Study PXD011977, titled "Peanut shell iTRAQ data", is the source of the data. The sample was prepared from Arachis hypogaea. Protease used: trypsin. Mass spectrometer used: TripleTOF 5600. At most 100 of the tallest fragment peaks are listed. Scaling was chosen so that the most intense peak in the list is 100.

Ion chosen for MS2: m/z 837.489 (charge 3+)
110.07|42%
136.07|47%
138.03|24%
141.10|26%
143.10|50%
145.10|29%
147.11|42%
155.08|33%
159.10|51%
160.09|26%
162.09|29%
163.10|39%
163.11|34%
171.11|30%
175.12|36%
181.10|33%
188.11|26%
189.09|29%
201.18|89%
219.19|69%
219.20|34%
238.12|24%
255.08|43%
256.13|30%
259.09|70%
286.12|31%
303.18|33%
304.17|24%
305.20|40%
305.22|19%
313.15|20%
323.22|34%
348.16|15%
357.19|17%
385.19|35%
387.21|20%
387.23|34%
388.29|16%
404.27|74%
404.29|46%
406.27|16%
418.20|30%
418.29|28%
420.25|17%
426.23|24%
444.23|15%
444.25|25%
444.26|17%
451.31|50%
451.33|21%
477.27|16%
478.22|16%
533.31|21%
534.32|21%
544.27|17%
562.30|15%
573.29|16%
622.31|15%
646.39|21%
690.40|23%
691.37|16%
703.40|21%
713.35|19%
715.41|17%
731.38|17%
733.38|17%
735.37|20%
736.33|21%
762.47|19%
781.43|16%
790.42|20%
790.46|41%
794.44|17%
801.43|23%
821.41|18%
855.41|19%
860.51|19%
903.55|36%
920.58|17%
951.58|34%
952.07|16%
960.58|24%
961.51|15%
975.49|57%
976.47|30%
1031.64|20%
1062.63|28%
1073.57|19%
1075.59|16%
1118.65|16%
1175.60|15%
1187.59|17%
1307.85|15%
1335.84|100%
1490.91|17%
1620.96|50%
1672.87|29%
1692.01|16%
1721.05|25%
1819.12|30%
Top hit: (itraq8)-VETGVLK(itraq8)PGMVVTFGPTGL
Conf.: 99%
Modifications: an iTRAQ 8-plex tag on the N-terminus and an iTRAQ 8-plex tag on K7; Elemental formula: C101[13C]14H192N26[15N]2O31S; Share of listed intensity explained: 20%; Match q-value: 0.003; Observed mass: 2509.445 Da; Peptide ends: one end was not made by the enzyme; Order not fixed by the main ion series: E2-V5, P8-M10, P16-L19
Assigned peaks:
387.23 → y4
404.27 → b1
426.23 → y5-H2O
444.25 → y5
762.47 → a5
790.46 → b5
860.51 → b11(2+)
903.55 → b6
951.58 → b13-H2O(2+)
952.07 → b13-NH3(2+)
960.58 → b13(2+)
1062.63 → b15(2+)
1175.60 → y12
1335.84 → b7
1620.96 → b10
1819.12 → b12